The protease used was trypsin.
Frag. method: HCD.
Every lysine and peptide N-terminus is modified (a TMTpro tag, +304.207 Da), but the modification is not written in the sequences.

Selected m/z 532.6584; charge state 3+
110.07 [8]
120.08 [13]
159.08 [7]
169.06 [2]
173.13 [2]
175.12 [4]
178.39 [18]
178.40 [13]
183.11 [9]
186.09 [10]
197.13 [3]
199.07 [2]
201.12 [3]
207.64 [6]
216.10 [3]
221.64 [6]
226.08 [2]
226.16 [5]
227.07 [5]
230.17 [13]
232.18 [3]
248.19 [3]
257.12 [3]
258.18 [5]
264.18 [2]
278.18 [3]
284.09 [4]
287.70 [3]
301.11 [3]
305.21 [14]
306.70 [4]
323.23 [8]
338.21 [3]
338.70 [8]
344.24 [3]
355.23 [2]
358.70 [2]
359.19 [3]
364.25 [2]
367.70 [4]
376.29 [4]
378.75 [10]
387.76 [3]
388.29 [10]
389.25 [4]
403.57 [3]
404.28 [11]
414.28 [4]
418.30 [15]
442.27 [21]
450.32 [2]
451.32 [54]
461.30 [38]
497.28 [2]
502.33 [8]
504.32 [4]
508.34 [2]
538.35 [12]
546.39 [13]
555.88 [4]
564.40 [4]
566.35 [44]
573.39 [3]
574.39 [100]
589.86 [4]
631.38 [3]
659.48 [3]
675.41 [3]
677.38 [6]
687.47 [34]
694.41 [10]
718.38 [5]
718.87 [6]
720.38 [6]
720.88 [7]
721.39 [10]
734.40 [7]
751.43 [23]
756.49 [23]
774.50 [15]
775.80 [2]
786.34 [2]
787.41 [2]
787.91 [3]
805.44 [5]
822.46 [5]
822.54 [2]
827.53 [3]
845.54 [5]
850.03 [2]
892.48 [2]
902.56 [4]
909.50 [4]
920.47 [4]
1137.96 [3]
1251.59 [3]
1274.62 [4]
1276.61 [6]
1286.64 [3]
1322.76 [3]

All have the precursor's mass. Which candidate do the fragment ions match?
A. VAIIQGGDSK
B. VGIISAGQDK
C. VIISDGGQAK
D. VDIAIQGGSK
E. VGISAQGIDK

Candidate B. A count of matched b and y ions gives 4 for A, 14 for B, 3 for C, 4 for D and 6 for E.

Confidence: 0.99
Peak annotations: 451.32 is y1, 226.16 is y1²⁺, 566.35 is y2, 694.41 is y3, 751.43 is y4, 822.46 is y5, 909.50 is y6, 404.28 is b1, 461.30 is b2, 574.39 is b3, 687.47 is b4, 774.50 is b5, 845.54 is b6, 902.56 is b7, 677.38 is y3-NH3, 338.70 is y3-H2O²⁺, 734.40 is y4-NH3, 367.70 is y4-NH3²⁺, 805.44 is y5-NH3, 892.48 is y6-NH3, 756.49 is b5-H2O, 827.53 is b6-H2O, 376.29 is a1, 546.39 is a3, 659.48 is a4, 159.08 is int SA, 173.13 is int IS-CO, 183.11 is int IS-H2O, 186.09 is int GQ, 201.12 is int IS, 216.10 is int SAG, 257.12 is int AGQ, 301.11 is int GQD, 305.21 is tag ion